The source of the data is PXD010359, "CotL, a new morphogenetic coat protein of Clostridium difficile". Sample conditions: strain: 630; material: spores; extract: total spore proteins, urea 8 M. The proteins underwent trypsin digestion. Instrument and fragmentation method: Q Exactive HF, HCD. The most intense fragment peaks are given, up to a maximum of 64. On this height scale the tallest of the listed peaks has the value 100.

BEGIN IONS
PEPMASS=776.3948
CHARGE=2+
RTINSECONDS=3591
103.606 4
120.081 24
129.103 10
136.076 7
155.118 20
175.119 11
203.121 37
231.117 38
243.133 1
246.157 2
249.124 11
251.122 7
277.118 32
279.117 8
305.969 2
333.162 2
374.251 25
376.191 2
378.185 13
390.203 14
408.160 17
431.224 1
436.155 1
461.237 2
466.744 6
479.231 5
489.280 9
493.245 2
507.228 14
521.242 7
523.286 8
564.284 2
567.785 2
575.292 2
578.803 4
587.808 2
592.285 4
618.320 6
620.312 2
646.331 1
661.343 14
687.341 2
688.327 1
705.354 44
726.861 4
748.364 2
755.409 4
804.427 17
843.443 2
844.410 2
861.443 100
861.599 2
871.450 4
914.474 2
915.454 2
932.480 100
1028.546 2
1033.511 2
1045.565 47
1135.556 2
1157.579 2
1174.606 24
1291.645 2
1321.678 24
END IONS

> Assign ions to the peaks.
932.480 y9+, 861.443 y8+, 1045.565 y10+, 705.354 y6+, 231.117 b2+, 203.121 a2+, 277.118 internal FE, 374.251 y3+, 1321.678 y12+, 1174.606 y11+, 120.081 imm(F), 408.160 internal MFE, 804.427 y7+, 661.343 y12++, 390.203 internal FEL, 507.228 b4+, 378.185 b3+, 175.119 y1+, 249.124 internal FE-CO, 489.280 y4+, 523.286 y10++, 279.117 internal MF, 251.122 internal MF-CO, 521.242 internal MFEL, 618.320 y5+, 466.744 y9++, 479.231 a4+, 726.861 y13++, 578.803 y11-H2O++, 620.312 b5+, 587.808 y11++, 246.157 y2+, 687.341 y6-H2O+, 844.410 y8-NH3+, 914.474 y9-H2O+, 461.237 internal FELA, 915.454 y9-NH3+, 748.364 b7+, 1028.546 y10-NH3+, 1157.579 y11-NH3+, 431.224 y8++, 243.133 internal EL, 688.327 y6-NH3+

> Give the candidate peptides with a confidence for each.
1. VMFELAGVSEDKAR | 0.99